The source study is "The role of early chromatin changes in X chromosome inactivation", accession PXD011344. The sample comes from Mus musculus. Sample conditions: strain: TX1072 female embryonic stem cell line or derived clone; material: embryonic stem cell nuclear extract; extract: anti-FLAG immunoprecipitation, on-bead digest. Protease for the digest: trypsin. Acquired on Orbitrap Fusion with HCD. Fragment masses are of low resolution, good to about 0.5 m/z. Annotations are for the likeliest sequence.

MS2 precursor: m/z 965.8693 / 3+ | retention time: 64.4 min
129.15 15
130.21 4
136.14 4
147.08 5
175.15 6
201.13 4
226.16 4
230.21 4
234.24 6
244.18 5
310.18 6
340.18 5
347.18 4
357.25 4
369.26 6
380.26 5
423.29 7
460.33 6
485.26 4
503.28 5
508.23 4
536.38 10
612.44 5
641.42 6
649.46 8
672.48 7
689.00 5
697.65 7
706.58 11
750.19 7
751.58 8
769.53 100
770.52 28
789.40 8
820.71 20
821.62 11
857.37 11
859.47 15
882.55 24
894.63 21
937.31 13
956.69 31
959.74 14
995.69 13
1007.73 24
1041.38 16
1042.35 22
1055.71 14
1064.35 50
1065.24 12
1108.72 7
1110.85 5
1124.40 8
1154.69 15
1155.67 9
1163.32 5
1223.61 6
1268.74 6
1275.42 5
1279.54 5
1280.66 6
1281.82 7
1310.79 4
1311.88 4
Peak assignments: y2 234.24; y3 347.18; y4 460.33; y6 672.48; y7 769.53; y8 882.55; y9 995.69; y10 1108.72; y11 1223.61; y11(2+) 612.44; y12 1310.79; y21(2+) 1124.40; y27(3+) 937.31; b2 175.15; b7 649.46; b9 859.47; b10 956.69; b11 1055.71; b12 1154.69; b14(2+) 706.58; b18(2+) 894.63; b20(2+) 1007.73; b21(2+) 1064.35; b25(2+) 1275.42; y1-H2O 129.15; y7-H2O 751.58; b6-H2O 503.28; y7 iso1 770.52; b12 iso1 1155.67
Proposed peptide: SSGTSTKPLPVVKESSSDLLLPPDIISK
Est. probability: 99%
Competing matches: none
Mods: none
Theoretical neutral mass: 2894.5852 Da
Precursor error: +0.3 ppm
Explained intensity: 65%
Bond coverage: 18 of 27
Source protein: Zinc finger protein 318 (Znf318, Q99PP2)
Order not shown by the fragments: G3-K7, P8-L9, K13-E14, P23-D24, S27-K28